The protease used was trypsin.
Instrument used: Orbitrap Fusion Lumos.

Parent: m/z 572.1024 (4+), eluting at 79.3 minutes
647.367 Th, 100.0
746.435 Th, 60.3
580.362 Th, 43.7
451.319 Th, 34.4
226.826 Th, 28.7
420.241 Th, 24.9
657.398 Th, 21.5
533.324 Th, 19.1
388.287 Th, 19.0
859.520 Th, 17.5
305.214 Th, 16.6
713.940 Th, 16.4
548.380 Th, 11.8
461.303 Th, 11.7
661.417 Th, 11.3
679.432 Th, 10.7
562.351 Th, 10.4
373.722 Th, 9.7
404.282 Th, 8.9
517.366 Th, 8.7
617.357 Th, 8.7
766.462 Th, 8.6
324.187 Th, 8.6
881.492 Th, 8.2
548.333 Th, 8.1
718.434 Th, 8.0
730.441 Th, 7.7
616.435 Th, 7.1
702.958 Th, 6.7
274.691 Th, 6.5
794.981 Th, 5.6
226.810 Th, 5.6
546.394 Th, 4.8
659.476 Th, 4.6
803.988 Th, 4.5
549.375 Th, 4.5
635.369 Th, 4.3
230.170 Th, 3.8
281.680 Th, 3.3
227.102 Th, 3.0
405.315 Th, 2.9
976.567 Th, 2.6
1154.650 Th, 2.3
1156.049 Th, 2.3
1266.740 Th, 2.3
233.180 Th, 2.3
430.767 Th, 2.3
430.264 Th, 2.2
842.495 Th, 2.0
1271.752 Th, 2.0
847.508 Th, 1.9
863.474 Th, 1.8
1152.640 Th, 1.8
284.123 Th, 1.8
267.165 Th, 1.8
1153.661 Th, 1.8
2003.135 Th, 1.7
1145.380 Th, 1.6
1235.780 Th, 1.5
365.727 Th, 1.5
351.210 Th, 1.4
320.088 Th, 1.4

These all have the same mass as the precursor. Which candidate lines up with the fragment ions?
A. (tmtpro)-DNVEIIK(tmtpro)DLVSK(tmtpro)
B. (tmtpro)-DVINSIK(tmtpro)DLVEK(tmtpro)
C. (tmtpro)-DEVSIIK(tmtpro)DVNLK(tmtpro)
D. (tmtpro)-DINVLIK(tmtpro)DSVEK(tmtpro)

Option: D; peptide: (tmtpro)-DINVLIK(tmtpro)DSVEK(tmtpro). Matched b and y ions per candidate: 2 for A, 6 for B, 2 for C and 14 for D.

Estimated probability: 0.99
Fragment assignments: 281.680 y2-H2O++ | 305.214 cleaved tag | 420.241 b1+ | 451.319 y1+ | 533.324 b2+ | 546.394 IK(tmtpro) internal | 548.333 K(tmtpro)D internal | 562.351 y2-H2O+ | 580.362 y2+ | 617.357 K(tmtpro)DS-H2O internal | 635.369 K(tmtpro)DS internal | 647.367 b3+ | 657.398 y6++ | 659.476 LIK(tmtpro) internal | 661.417 y3-H2O+ | 679.432 y3+ | 702.958 b7++ | 713.940 y7++ | 746.435 b4+ | 766.462 y4+ | 794.981 b9-H2O++ | 803.988 b9++ | 842.495 b5-NH3+ | 859.520 b5+ | 863.474 y5-H2O+ | 881.492 y5+